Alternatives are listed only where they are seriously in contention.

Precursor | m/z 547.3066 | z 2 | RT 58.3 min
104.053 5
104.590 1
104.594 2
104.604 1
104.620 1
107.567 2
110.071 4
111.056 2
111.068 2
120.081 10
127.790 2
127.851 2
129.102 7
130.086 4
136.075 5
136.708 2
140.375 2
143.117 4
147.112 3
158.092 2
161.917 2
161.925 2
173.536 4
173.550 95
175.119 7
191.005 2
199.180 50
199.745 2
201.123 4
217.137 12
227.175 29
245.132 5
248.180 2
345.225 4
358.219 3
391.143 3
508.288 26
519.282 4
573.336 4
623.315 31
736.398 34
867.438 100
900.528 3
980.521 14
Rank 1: LLMLDYGLR [very strong]
PTMs: none | Precursor mass error: -1.4 ppm | Explained intensity: 65% | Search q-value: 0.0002 | Neutral mass: 1092.599 Da | Stretches of unproven order: G7-L8
Explained peaks:
y1 +R: 175.12
y3 +GL: 345.23
y4 +Y: 508.29
y5 +D: 623.32
y6 +L: 736.40
y7 +M: 867.44
y8 +L: 980.52
b2 +LL: 227.18
b3 +M: 358.22
y1-NH3: 158.09
a2: 199.18
internal LM-CO: 217.14
internal LM: 245.13
imm. M: 104.05
imm. Y: 136.08

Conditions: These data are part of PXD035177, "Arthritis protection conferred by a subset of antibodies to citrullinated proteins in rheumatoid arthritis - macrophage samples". Species of origin: Mus musculus. The sample: material: macrophage protein extract; treatment: LPS stimulation overnight; dose: 500 ng/ml LPS; extract: immunoprecipitation with biotinylated monoclonal antibody. The proteins had been digested by trypsin. Acquired on Orbitrap Fusion Lumos with HCD.